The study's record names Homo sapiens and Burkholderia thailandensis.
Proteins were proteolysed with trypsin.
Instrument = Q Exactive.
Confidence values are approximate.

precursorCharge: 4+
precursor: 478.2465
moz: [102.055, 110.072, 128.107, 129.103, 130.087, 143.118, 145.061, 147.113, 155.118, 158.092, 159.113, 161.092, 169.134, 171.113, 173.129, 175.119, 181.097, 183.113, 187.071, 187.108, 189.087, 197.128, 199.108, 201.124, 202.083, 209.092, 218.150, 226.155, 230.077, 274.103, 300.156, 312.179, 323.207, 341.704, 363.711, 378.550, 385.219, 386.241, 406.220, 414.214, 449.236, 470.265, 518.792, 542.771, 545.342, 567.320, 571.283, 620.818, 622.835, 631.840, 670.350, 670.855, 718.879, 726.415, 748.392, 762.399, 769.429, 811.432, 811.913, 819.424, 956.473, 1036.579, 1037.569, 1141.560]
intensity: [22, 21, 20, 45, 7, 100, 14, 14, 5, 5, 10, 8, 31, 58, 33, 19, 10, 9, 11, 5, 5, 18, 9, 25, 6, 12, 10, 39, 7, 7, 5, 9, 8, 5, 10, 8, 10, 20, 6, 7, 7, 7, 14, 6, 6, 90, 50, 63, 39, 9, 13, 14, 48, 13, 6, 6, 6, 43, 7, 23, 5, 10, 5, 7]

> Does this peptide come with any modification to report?
Modifications to report: none.

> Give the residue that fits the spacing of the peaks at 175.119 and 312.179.
The two peaks differ by 137.060; this matches histidine (H), residue mass 137.059.

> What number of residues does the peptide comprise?
19 amino acid residues.

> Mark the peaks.
y1 +R 175.119, y2 +H 312.179, y3 +H 449.236, y6 +AEI 762.399, y7 +G 819.424, y8 +H 956.473, y10^2 +GA 542.771, y11 +G 1141.560, y12^2 +V 620.818, y12^3 414.214, y14^2 +PV 718.879, y16^2 +GE 811.913, b2 +VT 201.124, b7 670.350, y1-17 158.092, b2-18 183.113, a2 173.129, internal SGE 274.103, imm(E) 102.055, imm(H) 110.072

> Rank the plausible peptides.
VTSGEPVVGGAHGAEIHHR, 99%

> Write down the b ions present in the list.
b2 and b7.

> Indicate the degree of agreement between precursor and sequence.
The m/z should be 478.2461 in theory, so the error is +0.8 ppm.